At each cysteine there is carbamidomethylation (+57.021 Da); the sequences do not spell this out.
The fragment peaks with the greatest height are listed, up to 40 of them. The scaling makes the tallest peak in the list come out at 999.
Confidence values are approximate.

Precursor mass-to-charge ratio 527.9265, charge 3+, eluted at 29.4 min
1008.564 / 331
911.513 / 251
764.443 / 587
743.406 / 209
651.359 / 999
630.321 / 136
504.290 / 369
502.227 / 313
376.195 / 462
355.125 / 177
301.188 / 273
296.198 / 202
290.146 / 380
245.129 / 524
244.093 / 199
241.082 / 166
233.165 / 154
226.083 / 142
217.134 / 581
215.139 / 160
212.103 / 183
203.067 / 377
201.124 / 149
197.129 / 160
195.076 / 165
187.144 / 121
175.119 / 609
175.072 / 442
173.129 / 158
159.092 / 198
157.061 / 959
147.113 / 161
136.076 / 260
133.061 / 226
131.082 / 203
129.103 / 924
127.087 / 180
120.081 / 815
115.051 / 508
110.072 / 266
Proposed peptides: {"SDQENPFIFKSNR": "99%"}
Molecular formula: C69H104N20O23 | Monoisotopic mass: 1580.7583 Da
Assignments:
651.359	y5
120.081	immonium F
175.119	y1
764.443	y6
376.195	y3
175.072	a2
203.067	b2
504.290	y4
1008.564	y8
911.513	y7

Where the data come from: Protease for the digest: trypsin. Fragmentation was done with HCD.